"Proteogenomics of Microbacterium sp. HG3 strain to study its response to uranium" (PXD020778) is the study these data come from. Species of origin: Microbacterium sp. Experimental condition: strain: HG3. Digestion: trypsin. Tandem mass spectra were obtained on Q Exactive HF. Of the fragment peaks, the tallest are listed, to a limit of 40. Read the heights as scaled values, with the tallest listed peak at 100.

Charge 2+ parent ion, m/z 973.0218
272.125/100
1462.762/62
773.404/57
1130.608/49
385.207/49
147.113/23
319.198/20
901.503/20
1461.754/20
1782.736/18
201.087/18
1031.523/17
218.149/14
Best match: EAALVANFVEKPDLETAK
Est. probability: 99%
Molecular formula: C87H141N21O29
Monoisotopic mass: 1944.0204 Da
Mass error: +4.4 ppm
Share of listed intensity explained: 69%
Bond coverage: 9 of 17
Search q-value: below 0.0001
Residues whose order the peaks leave open: E1-A2, A6-E10, P12-E15
Labelled peaks:
y1: 147.113
b2: 201.087
y2: 218.149
b3: 272.125
y3: 319.198
b4: 385.207
y7: 773.404
y8: 901.503
y13: 1461.754